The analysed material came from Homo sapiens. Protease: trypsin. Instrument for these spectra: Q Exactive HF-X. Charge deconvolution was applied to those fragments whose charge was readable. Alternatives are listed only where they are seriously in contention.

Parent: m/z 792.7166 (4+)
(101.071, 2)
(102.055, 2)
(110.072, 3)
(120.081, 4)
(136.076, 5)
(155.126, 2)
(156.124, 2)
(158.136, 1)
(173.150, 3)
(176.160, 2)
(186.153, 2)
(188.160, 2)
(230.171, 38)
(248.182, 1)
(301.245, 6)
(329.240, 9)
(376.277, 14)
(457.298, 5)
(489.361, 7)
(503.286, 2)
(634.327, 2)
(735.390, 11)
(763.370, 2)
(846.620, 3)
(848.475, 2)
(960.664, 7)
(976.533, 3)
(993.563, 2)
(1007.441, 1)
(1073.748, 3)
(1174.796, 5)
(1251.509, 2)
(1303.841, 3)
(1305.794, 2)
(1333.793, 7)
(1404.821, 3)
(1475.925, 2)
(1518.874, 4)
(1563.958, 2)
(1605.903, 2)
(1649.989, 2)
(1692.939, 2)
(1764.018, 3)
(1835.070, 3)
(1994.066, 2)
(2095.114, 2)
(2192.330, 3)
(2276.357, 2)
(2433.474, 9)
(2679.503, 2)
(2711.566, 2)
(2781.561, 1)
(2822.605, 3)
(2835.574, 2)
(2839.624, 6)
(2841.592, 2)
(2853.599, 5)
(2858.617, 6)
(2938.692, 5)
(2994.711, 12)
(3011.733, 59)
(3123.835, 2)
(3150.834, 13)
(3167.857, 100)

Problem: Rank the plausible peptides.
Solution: (+229.16)-VQYDLQK(+229.16)ANSSATETINK(+229.16)LK(+229.16) [very strong, 99%]

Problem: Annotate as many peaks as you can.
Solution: y1 376.277, y2 489.361, y3 846.620, y4 960.664, y5 1073.748, y6 1174.796, y7 1303.841, y9 1475.925, y11 1649.989, y12 1764.018, y13 1835.070, y14 2192.330, y16 2433.474, y18 2711.566, y19 2839.624, b1 329.240, b2 457.298, b4 735.390, b5 848.475, b6 976.533, b7 1333.793, b8 1404.821, b9 1518.874, b10 1605.903, b11 1692.939, b14 1994.066, b15 2095.114, b18 2679.503, y19-NH3 2822.605, a1 301.245, a7 1305.794, prec 3167.857, imm. Q 101.071, imm. E 102.055, imm. Y 136.076, cleaved tag 230.171

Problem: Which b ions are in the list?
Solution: b1, b2, b4, b5, b6, b7, b8, b9, b10, b11, b14, b15 and b18.

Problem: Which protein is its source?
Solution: Desmoplakin (DSP, P15924), residues 1510 to 1529.

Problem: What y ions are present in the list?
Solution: y1, y2, y3, y4, y5, y6, y7, y9, y11, y12, y13, y14, y16, y18 and y19.

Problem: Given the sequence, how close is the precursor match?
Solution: The error is 0.0 ppm relative to the theoretical m/z of 792.7166.